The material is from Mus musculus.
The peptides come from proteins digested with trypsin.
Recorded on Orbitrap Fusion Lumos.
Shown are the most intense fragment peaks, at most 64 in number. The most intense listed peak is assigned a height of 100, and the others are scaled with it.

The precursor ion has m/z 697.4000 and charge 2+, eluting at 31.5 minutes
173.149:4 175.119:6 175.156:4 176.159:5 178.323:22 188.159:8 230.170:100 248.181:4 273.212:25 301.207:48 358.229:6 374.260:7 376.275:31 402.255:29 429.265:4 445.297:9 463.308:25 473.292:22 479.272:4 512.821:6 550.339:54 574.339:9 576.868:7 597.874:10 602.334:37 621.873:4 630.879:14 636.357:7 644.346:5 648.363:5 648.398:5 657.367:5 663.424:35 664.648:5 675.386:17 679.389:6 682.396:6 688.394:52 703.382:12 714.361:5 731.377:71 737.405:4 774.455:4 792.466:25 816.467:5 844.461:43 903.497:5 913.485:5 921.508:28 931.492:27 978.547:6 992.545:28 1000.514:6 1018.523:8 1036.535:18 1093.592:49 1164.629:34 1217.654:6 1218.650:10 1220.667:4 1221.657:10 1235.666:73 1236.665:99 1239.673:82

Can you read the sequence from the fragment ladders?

With a charge of 2+, the precursor at m/z 697.4000 amounts to 1392.785 Da as a neutral molecule.

y series, read from the C-terminus, beginning at water plus a proton (19.018):
y1 376.275: +357.257 = K(+229.16)
y2 463.308: +87.033 = S
y3 550.339: +87.031 = S
y4 663.424: +113.085 = L/I
y5 792.466: +129.042 = E
y6 921.508: +129.042 = E
y7 992.545: +71.037 = A
y8 1093.592: +101.047 = T
Between the last y ion and the whole peptide (MH+): 300.20 = A with the terminal +229.16

b series, reading in from the N-terminus, initial value a proton (1.007):
b1 301.207: +300.200 = A with the terminal +229.16
b2 402.255: +101.048 = T
b3 473.292: +71.037 = A
b4 602.334: +129.042 = E
b5 731.377: +129.043 = E
b6 844.461: +113.084 = L/I
b7 931.492: +87.031 = S
b8 1018.523: +87.031 = S
Delta mass, final b ion to full peptide (MH+ minus water): 357.26 = K(+229.16)

Matched to (+229.16)-ATAEEISSK(+229.16), 1392.787 Da calc. Telling L from I takes more than these masses.

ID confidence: very strong
Peaks accounted for: 230.17 intact tag | 731.38 b5 | 550.34 y3 | 688.39 p-H2O++ | 1093.59 y8 | 301.21 b1 | 844.46 b6 | 602.33 b4 | 663.42 y4 | 376.28 y1 | 402.26 b2 | 921.51 y6 | 992.55 y7 | 931.49 b7 | 463.31 y2 | 273.21 a1 | 792.47 y5 | 473.29 b3 | 703.38 a5 | 445.30 a3 | 574.34 a4 | 1018.52 b8 | 374.26 a2 | 1000.51 b8-H2O | 903.50 y6-H2O | 913.49 b7-H2O | 816.47 a6 | 774.46 y5-H2O